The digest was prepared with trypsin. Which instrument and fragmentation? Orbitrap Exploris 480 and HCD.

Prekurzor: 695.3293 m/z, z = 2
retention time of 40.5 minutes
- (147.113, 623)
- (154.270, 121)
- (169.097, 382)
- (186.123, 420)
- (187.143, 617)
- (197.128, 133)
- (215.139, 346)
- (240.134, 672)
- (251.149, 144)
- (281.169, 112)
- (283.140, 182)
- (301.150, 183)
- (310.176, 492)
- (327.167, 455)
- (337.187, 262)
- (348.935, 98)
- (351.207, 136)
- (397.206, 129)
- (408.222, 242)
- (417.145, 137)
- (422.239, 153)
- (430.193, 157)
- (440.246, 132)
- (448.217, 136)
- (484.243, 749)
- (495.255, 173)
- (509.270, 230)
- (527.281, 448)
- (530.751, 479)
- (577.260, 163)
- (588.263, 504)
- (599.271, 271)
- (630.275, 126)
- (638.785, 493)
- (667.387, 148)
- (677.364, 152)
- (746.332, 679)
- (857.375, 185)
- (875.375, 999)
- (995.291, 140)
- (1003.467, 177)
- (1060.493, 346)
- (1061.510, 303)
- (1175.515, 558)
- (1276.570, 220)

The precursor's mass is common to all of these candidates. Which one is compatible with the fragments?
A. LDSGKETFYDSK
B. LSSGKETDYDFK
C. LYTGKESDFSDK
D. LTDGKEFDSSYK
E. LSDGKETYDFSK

Option D. Matched b and y ions stand at 3 for A, 3 for B, 3 for C, 15 for D and 3 for E.

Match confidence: 99%
Identified fragments: 147.113 [y1], 186.123 [GK internal], 187.143 [a2], 197.128 [b2-H2O], 215.139 [b2], 301.150 [DGK internal], 310.176 [y2], 397.206 [y3], 430.193 [DGKE internal], 484.243 [y4], 530.751 [y9²⁺], 588.263 [y10²⁺], 599.271 [y5], 630.275 [y11-NH3²⁺], 638.785 [y11²⁺], 746.332 [y6], 857.375 [y7-H2O], 875.375 [y7], 1003.467 [y8], 1060.493 [y9], 1175.515 [y10], 1276.570 [y11]